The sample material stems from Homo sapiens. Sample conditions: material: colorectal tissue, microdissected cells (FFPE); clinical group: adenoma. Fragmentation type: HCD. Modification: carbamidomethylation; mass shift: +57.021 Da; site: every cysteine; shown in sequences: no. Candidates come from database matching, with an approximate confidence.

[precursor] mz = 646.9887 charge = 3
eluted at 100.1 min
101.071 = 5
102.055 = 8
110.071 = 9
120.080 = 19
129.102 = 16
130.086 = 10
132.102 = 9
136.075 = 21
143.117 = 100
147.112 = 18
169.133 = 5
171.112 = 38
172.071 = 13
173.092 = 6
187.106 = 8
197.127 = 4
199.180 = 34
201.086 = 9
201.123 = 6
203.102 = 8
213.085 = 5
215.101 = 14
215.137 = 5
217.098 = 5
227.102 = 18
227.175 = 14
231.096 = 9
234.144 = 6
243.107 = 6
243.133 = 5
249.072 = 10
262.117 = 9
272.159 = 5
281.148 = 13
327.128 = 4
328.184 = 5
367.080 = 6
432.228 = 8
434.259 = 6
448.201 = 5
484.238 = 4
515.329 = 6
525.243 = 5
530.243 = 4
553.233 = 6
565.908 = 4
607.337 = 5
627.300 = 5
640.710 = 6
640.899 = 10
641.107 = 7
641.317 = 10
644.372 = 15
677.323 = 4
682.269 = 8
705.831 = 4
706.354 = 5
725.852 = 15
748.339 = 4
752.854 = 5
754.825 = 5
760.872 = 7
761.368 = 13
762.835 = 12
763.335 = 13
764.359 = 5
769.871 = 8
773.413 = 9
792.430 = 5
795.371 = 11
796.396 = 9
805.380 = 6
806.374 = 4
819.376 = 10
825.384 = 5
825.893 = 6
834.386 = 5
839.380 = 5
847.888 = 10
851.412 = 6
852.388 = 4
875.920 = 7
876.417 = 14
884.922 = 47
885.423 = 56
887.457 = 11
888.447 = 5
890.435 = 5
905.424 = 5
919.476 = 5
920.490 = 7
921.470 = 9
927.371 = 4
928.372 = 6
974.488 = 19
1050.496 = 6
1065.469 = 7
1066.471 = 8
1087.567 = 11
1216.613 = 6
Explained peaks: 132.102: y(1) +L | 515.329: y(4) +RNL | 644.372: y(5) +E | 773.413: y(6) +E | 887.457: y(7) +N | 974.488: y(8) +S | 1087.567: y(9) +L | 1216.613: y(10) +E | 769.871: y(13)^2 +QGH | 884.922: y(15)^2 +TE | 171.112: b(2) +AV | 272.159: b(3) +T | 852.388: b(8) | 847.888: b(15)^2 | 227.175: y(2)-H2O | 760.872: y(13)-H2O^2 | 761.368: y(13)-NH3^2 | 825.893: y(14)-NH3^2 | 875.920: y(15)-H2O^2 | 876.417: y(15)-NH3^2 | 839.380: b(15)-NH3^2 | 143.117: a(2) | 641.317: parent-NH3^3 | 101.071: imm Q | 102.055: imm E | 110.071: imm H | 885.423: y(15)^2 M+1
Suggested sequence: AVTEQGHELSNEERNLL [99%]
Modifications: none
Molecular formula: C80H131N25O31
Calculated monoisotopic mass: 1937.9443 Da
Intensity explained: 44%
Protein: 14-3-3 protein beta/alpha (YWHAB, P31946)
Location: 30-46
Taxon: Homo sapiens